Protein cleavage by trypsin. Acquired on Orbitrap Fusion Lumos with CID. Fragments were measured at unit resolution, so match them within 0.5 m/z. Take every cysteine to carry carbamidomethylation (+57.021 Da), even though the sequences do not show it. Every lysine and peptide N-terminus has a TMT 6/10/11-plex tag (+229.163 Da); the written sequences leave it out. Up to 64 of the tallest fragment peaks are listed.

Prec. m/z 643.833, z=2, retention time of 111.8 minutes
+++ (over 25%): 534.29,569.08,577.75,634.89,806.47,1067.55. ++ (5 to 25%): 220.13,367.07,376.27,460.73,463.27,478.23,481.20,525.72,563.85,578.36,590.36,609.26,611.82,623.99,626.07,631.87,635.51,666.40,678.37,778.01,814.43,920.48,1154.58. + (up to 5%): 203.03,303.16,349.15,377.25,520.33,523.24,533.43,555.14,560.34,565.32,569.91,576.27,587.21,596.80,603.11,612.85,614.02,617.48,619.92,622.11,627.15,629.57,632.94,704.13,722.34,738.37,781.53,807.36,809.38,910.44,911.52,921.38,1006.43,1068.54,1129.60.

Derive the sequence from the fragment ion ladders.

Precursor record: m/z 643.833 | charge 2+ | neutral mass 1285.651 Da.

For the y series, read from the C-terminus and start from water plus a proton (19.018):
y2 220.13: +201.11 = possibly N + S
y3 367.07: +146.94 = F
y4 481.20: +114.13 = N
y5 609.26: +128.06 = Q
y6 722.34: +113.08 = L/I
y7 809.38: +87.04 = S
y8 910.44: +101.06 = T
Subtracting the last y ion from MH+: 376.22 = F with the terminal +229.16

b ladder (N-terminus first), start = proton (1.007):
b1 377.25: +376.24 = F with the terminal +229.16
b2 478.23: +100.98 = T
b3 565.32: +87.09 = S
b4 678.37: +113.05 = L/I
b5 806.47: +128.10 = Q
b6 920.48: +114.01 = N
b7 1067.55: +147.07 = F
b8 1154.58: +87.03 = S
The last b ion falls 114.07 short of MH+ minus water, which corresponds to N

Result: FTSLQNFSN, 1285.651 Da (calculated). Note that the steps do not separate L from I.

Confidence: 99%
Ion assignments: y2 +SN = 220.13 | y3 +F = 367.07 | y4 +N = 481.20 | y5 +Q = 609.26 | y6 +L = 722.34 | y7 +S = 809.38 | y8 +T = 910.44 | b1 +F = 377.25 | b2 +T = 478.23 | b3 +S = 565.32 | b4 +L = 678.37 | b5 +Q = 806.47 | b6 +N = 920.48 | b7 +F = 1067.55 | b8 +S = 1154.58 | y2-NH3 = 203.03 | y4-H2O = 463.27 | p-H2O++ = 634.89 | b5 isotope = 807.36 | y8 isotope = 911.52 | b6 isotope = 921.38 | b7 isotope = 1068.54